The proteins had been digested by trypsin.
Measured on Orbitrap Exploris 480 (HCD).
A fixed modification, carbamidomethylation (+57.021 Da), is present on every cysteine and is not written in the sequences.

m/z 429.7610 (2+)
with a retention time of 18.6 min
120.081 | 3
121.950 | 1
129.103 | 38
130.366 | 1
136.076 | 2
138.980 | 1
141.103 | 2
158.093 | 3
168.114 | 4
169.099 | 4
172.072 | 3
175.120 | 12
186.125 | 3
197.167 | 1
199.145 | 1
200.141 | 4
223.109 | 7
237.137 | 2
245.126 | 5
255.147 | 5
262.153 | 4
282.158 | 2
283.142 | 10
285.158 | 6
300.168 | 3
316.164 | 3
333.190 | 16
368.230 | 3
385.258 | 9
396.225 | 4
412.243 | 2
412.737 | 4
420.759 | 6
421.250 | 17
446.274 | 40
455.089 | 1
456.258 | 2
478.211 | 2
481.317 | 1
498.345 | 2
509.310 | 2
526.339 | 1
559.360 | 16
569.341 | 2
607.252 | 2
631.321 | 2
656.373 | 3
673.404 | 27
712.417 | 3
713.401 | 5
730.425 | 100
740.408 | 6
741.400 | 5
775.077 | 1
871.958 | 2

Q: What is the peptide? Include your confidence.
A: KGNILASR
P(correct): 99%
Competing matches: none found

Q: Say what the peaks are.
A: 158.093 is y1-NH3, 168.114 is b2-H2O, 169.099 is b2-NH3, 172.072 is int(GN), 175.120 is y1, 186.125 is b2, 245.126 is y2-NH3, 262.153 is y2, 282.158 is b3-H2O, 283.142 is b3-NH3, 285.158 is int(GNI), 300.168 is b3, 316.164 is y3-NH3, 333.190 is y3, 396.225 is b4-NH3, 420.759 is precursor-H2O++, 421.250 is precursor-NH3++, 446.274 is y4, 498.345 is a5, 509.310 is b5-NH3, 526.339 is b5, 559.360 is y5, 656.373 is y6-NH3, 673.404 is y6, 712.417 is y7-H2O, 713.401 is y7-NH3, 730.425 is y7

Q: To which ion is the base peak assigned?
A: m/z 730.425, ion y7, the last 7 residues (GNILASR), charge 1+.

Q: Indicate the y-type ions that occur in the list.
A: y1, y2, y3, y4, y5, y6 and y7.

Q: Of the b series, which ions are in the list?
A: b2, b3 and b5.